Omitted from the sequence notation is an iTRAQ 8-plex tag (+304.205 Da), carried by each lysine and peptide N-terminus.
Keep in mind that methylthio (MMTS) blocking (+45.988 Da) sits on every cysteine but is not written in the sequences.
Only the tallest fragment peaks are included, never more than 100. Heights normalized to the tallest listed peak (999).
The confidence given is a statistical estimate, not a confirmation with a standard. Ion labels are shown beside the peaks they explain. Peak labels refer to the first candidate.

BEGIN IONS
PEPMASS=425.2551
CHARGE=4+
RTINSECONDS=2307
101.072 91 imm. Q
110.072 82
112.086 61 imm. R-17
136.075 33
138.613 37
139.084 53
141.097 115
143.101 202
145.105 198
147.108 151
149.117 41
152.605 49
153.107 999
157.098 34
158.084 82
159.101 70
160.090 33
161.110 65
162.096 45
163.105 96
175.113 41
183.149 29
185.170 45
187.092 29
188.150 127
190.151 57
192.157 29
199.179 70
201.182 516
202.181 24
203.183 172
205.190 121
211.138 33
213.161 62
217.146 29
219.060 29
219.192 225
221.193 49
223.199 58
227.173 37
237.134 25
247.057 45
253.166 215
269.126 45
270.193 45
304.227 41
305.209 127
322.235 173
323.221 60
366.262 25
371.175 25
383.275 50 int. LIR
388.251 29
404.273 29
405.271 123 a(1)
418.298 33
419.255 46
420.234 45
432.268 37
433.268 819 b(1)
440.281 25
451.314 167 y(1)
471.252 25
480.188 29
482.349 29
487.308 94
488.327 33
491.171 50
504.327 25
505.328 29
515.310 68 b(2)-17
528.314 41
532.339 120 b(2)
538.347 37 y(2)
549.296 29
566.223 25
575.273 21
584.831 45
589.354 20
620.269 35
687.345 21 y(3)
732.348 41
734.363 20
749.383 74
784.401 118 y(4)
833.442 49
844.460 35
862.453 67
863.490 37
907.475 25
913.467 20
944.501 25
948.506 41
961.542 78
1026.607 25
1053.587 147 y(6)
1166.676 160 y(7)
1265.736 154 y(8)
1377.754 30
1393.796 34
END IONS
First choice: QVLIRPCSK
How sure: very high, 99%
Mods: only the fixed ones | Chemical formula: C60[13C]14H132N20[15N]2O18S2 | Monoisotopic mass: 1696.9942 Da | Backbone bonds with an ion: 7 of 8 | From protein: Small ribosomal subunit protein uS8 (RPS15A, P62244) | Species: Homo sapiens | Measured neutral mass: 1696.991 Da | Order not fixed by the main ion series: I4-R5

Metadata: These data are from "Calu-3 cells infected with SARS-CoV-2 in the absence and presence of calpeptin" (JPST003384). This sample is of Homo sapiens origin. Recorded for this sample: strain: Calu-3; material: cells. Peptides were generated by digestion with trypsin. MS used: TripleTOF 5600.